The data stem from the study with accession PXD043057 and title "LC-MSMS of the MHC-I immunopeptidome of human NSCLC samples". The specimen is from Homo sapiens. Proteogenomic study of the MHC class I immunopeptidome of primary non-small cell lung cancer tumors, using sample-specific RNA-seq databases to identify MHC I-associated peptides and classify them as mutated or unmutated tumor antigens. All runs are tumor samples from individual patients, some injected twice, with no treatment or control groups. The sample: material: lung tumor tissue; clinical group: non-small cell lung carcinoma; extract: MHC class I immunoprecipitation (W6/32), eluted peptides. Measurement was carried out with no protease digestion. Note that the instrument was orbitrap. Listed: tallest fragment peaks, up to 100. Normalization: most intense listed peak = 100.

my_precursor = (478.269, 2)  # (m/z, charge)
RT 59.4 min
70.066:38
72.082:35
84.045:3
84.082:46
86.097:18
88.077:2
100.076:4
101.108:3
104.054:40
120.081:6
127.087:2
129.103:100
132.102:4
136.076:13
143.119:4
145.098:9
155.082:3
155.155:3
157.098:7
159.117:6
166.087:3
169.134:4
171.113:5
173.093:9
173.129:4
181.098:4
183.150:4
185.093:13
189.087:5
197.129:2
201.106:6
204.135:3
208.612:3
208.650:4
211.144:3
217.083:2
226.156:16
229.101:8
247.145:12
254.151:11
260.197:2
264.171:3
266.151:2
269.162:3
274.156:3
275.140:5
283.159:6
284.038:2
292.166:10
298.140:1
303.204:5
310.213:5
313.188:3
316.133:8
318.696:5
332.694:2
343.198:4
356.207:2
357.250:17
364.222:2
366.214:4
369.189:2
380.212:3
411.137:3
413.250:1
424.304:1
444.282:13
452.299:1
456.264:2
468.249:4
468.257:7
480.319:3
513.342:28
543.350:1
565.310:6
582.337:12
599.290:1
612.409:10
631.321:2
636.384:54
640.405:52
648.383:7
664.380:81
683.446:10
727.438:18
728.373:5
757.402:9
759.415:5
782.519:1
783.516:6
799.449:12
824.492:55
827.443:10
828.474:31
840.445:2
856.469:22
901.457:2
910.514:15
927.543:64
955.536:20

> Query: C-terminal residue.
That is leucine or isoleucine (L/I).

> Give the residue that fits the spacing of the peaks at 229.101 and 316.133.
They sit 87.032 apart, and that matches serine (S) (residue mass 87.032).

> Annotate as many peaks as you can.
132.102	y1 +L
260.197	y2 +K
357.250	y3 +P
444.282	y4 +S
543.350	y5 +V
640.405	y6 +P
727.438	y7 +S
364.222	y7²⁺
824.492	y8 +P
229.101	b2 +MP
316.133	b3 +S
599.290	b6 +PVS
201.106	a2
955.536	p
313.188	SPK internal
468.249	PSPVS internal
70.066	immonium P
72.082	immonium V
84.082	immonium K-NH3
86.097	immonium L/I
101.108	immonium K
104.054	immonium M

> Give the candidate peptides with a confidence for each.
MPSPVSPKL (99%)
Likely interfering peptide: ATVAVPLVGK/2 at m/z 477.80, with b2 173.093, y2 204.135, y3 303.204, b4 343.198, y5 513.342, y6 612.409, y7 683.446, y8 782.519